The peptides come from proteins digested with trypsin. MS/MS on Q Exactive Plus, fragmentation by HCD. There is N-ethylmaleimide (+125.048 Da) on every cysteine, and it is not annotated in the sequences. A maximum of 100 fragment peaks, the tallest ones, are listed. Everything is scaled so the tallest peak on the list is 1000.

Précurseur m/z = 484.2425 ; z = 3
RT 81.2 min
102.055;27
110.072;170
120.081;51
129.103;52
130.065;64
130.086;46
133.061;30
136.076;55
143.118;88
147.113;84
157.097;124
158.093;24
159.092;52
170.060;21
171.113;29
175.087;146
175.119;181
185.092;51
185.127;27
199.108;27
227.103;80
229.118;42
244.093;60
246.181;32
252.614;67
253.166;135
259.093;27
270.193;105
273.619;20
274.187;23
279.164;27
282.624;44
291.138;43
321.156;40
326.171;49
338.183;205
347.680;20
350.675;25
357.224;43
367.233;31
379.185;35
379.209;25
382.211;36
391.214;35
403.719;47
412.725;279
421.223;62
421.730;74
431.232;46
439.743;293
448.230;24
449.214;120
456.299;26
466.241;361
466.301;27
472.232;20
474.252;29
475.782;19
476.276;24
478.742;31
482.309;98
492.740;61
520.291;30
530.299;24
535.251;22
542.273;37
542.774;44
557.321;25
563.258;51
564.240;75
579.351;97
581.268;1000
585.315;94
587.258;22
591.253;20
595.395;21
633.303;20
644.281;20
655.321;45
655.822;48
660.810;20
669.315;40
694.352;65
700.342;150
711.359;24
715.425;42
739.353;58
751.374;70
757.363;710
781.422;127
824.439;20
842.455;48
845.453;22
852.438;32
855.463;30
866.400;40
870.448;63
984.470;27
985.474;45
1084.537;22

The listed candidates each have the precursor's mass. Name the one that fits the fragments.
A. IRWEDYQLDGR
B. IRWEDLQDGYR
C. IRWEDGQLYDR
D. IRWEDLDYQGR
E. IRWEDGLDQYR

Final answer: E, IRWEDGLDQYR. Matched ions (b and y): 9 for A, 10 for B, 13 for C, 9 for D and 18 for E.

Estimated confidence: high
Peak assignments: [(102.055, "imm E"), (136.076, "imm Y"), (143.118, "int GL-CO"), (158.093, "y1-NH3"), (159.092, "imm W"), (171.113, "int GL"), (175.119, "y1"), (229.118, "int LD"), (244.093, "int DQ"), (253.166, "b2-NH3"), (270.193, "b2"), (282.624, "y4-NH3^2"), (291.138, "y4^2"), (321.156, "y2-NH3"), (338.183, "y2"), (347.680, "y5^2"), (350.675, "b5^2"), (379.185, "b6^2"), (448.230, "y3-H2O"), (449.214, "y3-NH3"), (466.241, "y3"), (472.232, "int RWE"), (557.321, "a4"), (563.258, "y4-H2O"), (564.240, "y4-NH3"), (581.268, "y4"), (585.315, "b4"), (587.258, "int RWED"), (669.315, "y10^2"), (694.352, "y5"), (700.342, "b5"), (739.353, "b6-H2O"), (751.374, "y6"), (757.363, "b6"), (842.455, "a7"), (852.438, "b7-H2O"), (866.400, "y7"), (870.448, "b7"), (985.474, "b8")]
Probably mixed in: IQHFASYHVPEVVM(ox)VR (4+), giving y2 274.187, b3 379.209, y3 421.223, y4 520.291, y7 845.453, b8 984.470